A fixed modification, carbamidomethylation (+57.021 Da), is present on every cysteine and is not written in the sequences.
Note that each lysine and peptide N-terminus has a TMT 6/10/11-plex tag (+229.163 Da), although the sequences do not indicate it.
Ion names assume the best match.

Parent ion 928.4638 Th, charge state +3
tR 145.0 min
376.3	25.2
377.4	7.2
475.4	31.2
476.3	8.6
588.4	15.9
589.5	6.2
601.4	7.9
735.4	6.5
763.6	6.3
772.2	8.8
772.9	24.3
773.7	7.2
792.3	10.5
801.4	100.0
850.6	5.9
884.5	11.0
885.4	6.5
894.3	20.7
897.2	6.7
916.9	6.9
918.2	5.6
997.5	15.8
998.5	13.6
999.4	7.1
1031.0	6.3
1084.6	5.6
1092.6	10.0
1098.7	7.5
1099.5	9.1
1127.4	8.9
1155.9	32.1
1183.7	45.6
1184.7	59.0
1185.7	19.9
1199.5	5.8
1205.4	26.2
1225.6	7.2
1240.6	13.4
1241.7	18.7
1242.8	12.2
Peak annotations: 376.3 = y1, 475.4 = y2, 588.4 = y3, 735.4 = y4, 850.6 = y5, 1084.6 = y7, 1199.5 = y8, 772.2 = y11^2+, 601.4 = b3, 884.5 = b6, 1183.7 = b8, 1240.6 = b9, 1098.7 = b17^2+, 894.3 = y13^2+ or b14^2+, 997.5 = y6 or b7, 377.4 = y1 13C, 476.3 = y2 13C, 589.5 = y3 13C, 885.4 = b6 13C
Suggested sequence: LEEPADLWGPSCDSM(+15.99)DFIVK
Confidence in the match: 99%
Formula: C118[13C]8H193N25[15N]2O39S2; Calculated mass: 2782.3600 Da; Share of listed intensity explained: 39%; Bonds covered: 11 of 19; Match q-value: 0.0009; Residues whose order the peaks leave open: L1-E3, P4-D6, L7-W8, P10-C12, S14-M15

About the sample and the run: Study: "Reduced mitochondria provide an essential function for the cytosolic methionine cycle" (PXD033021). Sample origin: Paratrimastix pyriformis. Recorded for this sample: material: cells; tmt channels: differential centrifugation subcellular fractions (LOPIT). Peptides were generated by digestion with trypsin. The mass spectrometer used was Orbitrap Fusion, with CID as the fragmentation method. The fragment scans are low resolution (about ±0.5 m/z).